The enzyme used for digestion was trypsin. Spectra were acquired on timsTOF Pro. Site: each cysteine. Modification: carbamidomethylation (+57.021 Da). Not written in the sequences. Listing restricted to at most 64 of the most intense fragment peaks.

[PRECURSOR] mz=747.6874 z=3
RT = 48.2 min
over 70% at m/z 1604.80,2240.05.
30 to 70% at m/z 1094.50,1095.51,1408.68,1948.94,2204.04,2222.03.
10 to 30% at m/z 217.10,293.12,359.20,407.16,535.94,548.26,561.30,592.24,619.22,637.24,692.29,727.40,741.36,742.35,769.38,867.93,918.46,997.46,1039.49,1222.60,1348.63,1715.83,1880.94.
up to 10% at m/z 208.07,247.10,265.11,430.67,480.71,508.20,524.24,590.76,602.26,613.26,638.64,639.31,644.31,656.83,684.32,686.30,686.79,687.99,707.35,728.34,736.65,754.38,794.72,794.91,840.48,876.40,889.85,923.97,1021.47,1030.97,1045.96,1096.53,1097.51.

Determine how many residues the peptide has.
It has 19 residues.

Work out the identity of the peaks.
{"y5": 561.30, "y9": 997.46, "y10 +P": 1094.50, "y11 +K": 1222.60, "y12 +W": 1408.68, "y13^2+ +V": 754.38, "y14 +P": 1604.80, "y17 +NTE": 1948.94, "y18^2+ +E": 1039.49, "b2 +YE": 293.12, "b3 +N": 407.16, "b4 +T": 508.20, "b5 +E": 637.24, "y15-H2O": 1715.83, "y18-NH3^2+": 1030.97, "b5-H2O": 619.22, "y10 M+1": 1095.51}

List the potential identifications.
YENTEPVWKPSYADGETVR, probability 99%

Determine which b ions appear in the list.
b2, b3, b4 and b5.

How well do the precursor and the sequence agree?
Taking 747.6868 as the calculated m/z, the error equals +0.8 ppm.